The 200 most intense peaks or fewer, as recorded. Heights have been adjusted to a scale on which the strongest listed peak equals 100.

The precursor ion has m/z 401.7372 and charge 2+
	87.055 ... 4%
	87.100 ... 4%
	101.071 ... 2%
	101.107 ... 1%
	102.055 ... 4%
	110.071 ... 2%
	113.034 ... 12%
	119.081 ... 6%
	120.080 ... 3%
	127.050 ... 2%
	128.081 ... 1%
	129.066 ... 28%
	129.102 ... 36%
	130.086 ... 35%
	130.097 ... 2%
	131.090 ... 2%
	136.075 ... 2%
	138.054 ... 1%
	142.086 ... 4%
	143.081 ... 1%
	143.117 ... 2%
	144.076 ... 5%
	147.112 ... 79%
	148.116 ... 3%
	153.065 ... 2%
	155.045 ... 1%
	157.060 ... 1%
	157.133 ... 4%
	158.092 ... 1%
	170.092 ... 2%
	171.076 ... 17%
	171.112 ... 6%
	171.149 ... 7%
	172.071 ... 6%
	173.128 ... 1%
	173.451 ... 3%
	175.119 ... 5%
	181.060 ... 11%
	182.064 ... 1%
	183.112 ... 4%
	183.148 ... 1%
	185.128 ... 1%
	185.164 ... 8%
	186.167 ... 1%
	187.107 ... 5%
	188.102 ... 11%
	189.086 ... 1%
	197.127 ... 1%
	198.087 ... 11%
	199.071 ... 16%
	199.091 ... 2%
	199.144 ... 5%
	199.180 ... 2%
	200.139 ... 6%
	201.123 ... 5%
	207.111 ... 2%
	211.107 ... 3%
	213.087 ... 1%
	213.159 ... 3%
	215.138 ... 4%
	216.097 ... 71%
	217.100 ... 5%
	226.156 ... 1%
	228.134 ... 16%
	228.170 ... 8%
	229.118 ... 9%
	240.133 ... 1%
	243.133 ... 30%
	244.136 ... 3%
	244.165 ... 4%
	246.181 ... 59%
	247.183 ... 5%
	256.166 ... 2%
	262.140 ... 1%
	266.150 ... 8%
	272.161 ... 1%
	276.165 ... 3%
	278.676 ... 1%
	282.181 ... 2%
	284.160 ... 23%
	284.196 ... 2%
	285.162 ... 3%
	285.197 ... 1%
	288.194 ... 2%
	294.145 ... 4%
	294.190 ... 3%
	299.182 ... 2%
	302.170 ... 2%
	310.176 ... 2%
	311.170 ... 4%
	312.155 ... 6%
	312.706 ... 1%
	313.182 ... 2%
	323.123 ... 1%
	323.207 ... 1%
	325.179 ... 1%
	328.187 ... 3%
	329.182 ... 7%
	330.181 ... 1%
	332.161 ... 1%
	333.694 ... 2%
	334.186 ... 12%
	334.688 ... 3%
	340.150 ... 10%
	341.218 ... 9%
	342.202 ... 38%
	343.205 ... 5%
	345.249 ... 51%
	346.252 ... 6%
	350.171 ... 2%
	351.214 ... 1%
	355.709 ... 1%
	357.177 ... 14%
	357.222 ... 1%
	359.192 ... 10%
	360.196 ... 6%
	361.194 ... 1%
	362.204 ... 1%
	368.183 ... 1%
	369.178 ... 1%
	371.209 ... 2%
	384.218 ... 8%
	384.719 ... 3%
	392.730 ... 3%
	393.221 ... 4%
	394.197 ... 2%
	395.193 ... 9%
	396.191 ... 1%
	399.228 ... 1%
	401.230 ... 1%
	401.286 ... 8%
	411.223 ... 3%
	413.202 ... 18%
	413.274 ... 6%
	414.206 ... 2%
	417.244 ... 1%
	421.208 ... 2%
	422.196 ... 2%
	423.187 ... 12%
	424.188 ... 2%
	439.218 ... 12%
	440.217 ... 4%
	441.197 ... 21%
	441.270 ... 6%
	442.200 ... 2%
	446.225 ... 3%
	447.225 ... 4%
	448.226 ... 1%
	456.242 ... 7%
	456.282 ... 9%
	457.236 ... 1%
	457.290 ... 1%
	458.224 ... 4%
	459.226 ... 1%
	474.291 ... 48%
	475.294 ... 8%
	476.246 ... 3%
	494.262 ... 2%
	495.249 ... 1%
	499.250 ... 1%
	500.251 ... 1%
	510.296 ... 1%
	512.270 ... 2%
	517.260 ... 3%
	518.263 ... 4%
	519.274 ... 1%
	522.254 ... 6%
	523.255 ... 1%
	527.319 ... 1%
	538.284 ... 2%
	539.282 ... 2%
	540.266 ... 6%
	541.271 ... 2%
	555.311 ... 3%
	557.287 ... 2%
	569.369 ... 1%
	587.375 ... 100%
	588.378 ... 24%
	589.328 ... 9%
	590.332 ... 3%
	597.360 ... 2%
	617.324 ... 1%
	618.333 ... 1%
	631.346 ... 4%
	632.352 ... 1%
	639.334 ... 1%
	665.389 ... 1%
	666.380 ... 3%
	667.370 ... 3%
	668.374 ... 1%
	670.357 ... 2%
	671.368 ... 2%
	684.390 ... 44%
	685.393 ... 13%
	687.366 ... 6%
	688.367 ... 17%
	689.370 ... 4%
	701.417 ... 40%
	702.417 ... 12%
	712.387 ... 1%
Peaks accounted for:
147.112: y1+ +K
246.181: y2+ +V
345.249: y3+ +V
474.291: y4+ +E
587.375: y5+ +L
294.190: y5++
701.417: y6+ +N
351.214: y6++
216.097: b2+ +TN
329.182: b3+ +L
458.224: b4+ +E
557.287: b5+ +V
129.102: y1-H2O+
130.086: y1-NH3+
228.170: y2-H2O+
456.282: y4-H2O+
569.369: y5-H2O+
684.390: y6-NH3+
198.087: b2-H2O+
199.071: b2-NH3+
311.170: b3-H2O+
312.155: b3-NH3+
441.197: b4-NH3+
539.282: b5-H2O+
540.266: b5-NH3+
639.334: b6-NH3+
188.102: a2+
392.730: precursor-H2O++
393.221: precursor-NH3++
171.149: internal VV-CO
199.144: internal VV
200.139: internal NL-CO
201.123: internal EV-CO
211.107: internal EV-H2O
215.138: internal LE-CO
228.134: internal NL
229.118: internal EV
243.133: internal LE
310.176: internal EVV-H2O
328.187: internal EVV
342.202: internal LEV
357.177: internal NLE
441.270: internal LEVV
456.242: internal NLEV
87.055: Imm-N
101.107: Imm-K
102.055: Imm-E
131.090: y1-NH3+ M+1
148.116: y1+ M+1
199.091: b2-H2O+ M+1
217.100: b2+ M+1
244.136: internal LE M+1
247.183: y2+ M+1
343.205: internal LEV M+1
346.252: y3+ M+1
442.200: b4-NH3+ M+1
459.226: b4+ M+1
475.294: y4+ M+1
541.271: b5-NH3+ M+1
588.378: y5+ M+1
685.393: y6-NH3+ M+1
702.417: y6+ M+1
Proposed sequence: TNLEVVK (0.99)
Elemental formula: C35H63N9O12
Calculated monoisotopic mass: 801.4596 Da
Backbone bonds with an ion: 6 of 6
Measured neutral mass: 801.460 Da
Order taken from the database: none
Further peaks fit a co-eluting peptide: IGLASPDK (2+, m/z 400.73): b2+ 171.112, y2+ 262.140, b3+ 284.196, y3+ 359.192, y4+ 446.225, y5+ 517.260, y7+ 687.366

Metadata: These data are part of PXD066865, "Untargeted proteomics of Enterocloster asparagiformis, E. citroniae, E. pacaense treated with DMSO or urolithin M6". Study of urolithin metabolism by gut Enterocloster species. Cultures of E. asparagiformis, E. citroniae and E. pacaense were treated with urolithin M6 or DMSO vehicle, and untargeted proteomics was used to find proteins induced by the urolithin, leading to a 10-hydroxy urolithin dehydroxylase operon (uxd). Conditions of this sample: material: cell lysate; treatment: vehicle (DMSO); time: 4 h. The protease used was trypsin. MS/MS acquired on Orbitrap Fusion.